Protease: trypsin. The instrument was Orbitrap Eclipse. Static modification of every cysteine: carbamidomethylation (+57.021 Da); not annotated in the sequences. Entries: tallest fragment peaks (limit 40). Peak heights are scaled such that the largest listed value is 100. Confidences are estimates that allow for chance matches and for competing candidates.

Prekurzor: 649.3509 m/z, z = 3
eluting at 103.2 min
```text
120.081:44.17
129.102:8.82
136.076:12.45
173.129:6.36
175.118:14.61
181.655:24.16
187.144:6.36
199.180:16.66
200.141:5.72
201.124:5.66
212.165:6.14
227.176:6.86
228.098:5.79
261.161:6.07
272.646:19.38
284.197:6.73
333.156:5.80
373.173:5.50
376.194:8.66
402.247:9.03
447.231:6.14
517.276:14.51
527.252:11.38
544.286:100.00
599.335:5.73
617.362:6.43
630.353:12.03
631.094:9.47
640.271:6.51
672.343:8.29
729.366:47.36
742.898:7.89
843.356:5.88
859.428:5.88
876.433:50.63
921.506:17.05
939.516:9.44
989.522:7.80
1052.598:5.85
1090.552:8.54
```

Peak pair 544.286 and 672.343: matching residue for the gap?
With a residue mass of 128.059, glutamine (Q) matches the gap of 128.057.

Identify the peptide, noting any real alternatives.
LIGVDTIGSTIFGQPASNR, probability 0.99

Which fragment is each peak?
immonium F at 120.08, y1 at 175.12, a2 at 199.18, b2 at 227.18, int IF at 261.16, y5 2+ at 272.65, b3 at 284.20, int FGQ at 333.16, int GVDT at 373.17, y3 at 376.19, y4 at 447.23, y5-NH3 at 527.25, y5 at 544.29, b6 at 599.34, y6 at 672.34, y7 at 729.37, y8 at 876.43, b10-H2O at 939.52, y9 at 989.52, b11-H2O at 1052.60, y10 at 1090.55